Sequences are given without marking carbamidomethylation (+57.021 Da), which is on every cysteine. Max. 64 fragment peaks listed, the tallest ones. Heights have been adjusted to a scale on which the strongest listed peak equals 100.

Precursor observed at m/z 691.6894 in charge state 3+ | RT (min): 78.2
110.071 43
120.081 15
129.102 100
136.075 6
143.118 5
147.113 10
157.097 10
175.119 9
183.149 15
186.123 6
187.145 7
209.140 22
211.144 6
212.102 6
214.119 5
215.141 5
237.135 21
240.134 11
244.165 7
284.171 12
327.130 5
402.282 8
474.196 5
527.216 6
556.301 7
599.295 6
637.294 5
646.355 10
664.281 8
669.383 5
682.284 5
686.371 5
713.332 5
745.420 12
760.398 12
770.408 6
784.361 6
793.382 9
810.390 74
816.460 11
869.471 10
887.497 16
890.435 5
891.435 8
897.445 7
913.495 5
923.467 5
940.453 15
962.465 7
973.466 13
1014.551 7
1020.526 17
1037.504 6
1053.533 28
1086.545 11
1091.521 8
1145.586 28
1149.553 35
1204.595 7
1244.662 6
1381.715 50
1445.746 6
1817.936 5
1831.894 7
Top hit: KIGEAEAAVIEAMGKAEAER 90%
Modified residues: none
Elemental formula: C87H149N25O31S
Calculated mass: 2072.0572 Da
Precursor mass error: -5.2 ppm
Intensity explained: 11%
Bonds covered: 9 of 19
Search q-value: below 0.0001
Species: Homo sapiens
Neutral mass: 2072.046 Da
Marked peaks: 175.12: y1; 556.30: b11 2+; 760.40: y7; 770.41: b8; 869.47: b9; 891.44: y8; 962.47: y9; 1091.52: y10; 1204.60: y11; 1445.75: y14; 1831.89: y18

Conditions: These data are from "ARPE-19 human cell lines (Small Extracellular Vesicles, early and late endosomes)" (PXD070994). The origin of the sample is Homo sapiens. The study asks how LAMP2A, whose levels decline with aging, affects endosomal maturation, the protein content of endosomes and the exosome pathway in retinal pigment epithelial cells. Wild-type and knockout ARPE-19 cells were compared by label-free proteomics of small extracellular vesicles, early endosomes and late endosomes. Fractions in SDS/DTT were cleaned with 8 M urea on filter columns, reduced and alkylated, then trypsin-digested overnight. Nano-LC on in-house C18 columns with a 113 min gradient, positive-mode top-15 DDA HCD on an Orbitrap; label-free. Recorded for this sample: strain: ARPE-19; material: late endosomes; genotype: wild type. Peptides were produced with trypsin as the protease. For these measurements the instrument was Q Exactive HF.